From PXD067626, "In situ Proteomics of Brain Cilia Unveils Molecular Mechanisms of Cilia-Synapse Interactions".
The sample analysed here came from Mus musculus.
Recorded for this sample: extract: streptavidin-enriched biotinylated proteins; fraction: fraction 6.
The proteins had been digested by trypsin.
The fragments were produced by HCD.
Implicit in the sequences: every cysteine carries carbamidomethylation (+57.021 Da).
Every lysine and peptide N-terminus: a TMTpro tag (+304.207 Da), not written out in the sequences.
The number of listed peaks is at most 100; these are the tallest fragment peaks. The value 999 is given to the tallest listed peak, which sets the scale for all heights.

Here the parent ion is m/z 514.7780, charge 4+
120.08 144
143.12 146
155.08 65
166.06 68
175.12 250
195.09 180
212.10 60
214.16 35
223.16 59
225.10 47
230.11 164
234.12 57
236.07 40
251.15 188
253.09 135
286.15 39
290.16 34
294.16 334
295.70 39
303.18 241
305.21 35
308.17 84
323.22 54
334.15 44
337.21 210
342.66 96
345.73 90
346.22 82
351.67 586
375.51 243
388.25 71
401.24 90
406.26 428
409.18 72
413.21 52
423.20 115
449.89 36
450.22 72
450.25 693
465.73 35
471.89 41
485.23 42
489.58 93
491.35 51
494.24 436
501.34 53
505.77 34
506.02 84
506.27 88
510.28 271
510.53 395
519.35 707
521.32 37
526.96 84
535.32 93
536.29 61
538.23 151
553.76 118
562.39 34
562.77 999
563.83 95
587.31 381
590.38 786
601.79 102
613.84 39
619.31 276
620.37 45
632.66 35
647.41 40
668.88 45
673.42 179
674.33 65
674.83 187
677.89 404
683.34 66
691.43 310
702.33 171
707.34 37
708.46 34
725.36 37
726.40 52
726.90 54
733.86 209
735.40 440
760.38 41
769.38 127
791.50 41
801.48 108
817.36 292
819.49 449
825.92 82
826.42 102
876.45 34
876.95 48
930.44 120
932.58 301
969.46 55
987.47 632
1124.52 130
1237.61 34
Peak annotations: y1 +R (175.12); y2 +Q (303.18); y3 +F (450.25); y4 +H (587.31); y4 2+ (294.16); y5 +D (702.33); y5 2+ (351.67); y6 +D (817.36); y6 2+ (409.18); y7 +I (930.44); y7 2+ (465.73); y8 +G (987.47); y8 2+ (494.24); y9 +H (1124.52); y9 2+ (562.77); y9 3+ (375.51); y10 +L (1237.61); y10 2+ (619.31); y10 3+ (413.21); y11 2+ +Q (683.34); y12 2+ +T (733.86); y12 3+ (489.58); y13 2+ +A (769.38); y14 2+ +L (825.92); b1 +T (406.26); b2 +L (519.35); b3 +A (590.38); b4 +T (691.43); b5 +Q (819.49); b6 +L (932.58); b7 2+ +H (535.32); b8 2+ +G (563.83); b9 2+ +I (620.37); b10 2+ +D (677.89); b11 2+ +D (735.40); b12 3+ +H (536.29); y2-NH3 (286.15); y5-H2O 2+ (342.66); y8-H2O (969.46); y8-H2O 2+ (485.23); y9-H2O 2+ (553.76); y11-H2O 2+ (674.33); y11-NH3 2+ (674.83); y13-H2O 2+ (760.38); b2-H2O (501.34); b4-H2O (673.42); b5-H2O (801.48); b10-H2O 2+ (668.88); b11-H2O 2+ (726.40); a2 (491.35); a3 (562.39); a5 (791.50); prec-H2O 4+ (510.28); prec-NH3 4+ (510.53); int(HG) (195.09); int(TQ-H2O) (212.10); int(LH-CO) (223.16); int(DH-CO) (225.10); int(TQ) (230.11); int(LH) (251.15); int(DH) (253.09); int(LHG) (308.17); int(HGID) (423.20); imm F (120.08); intact tag (305.21); b11-H2O 2+ isotope (726.90); y14 2+ isotope (826.42)
Top candidate: TLATQLHGIDDHFQR, probability 99%
Explained intensity: 87%
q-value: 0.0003
Organism: Mus musculus
Residues the ladder does not order: none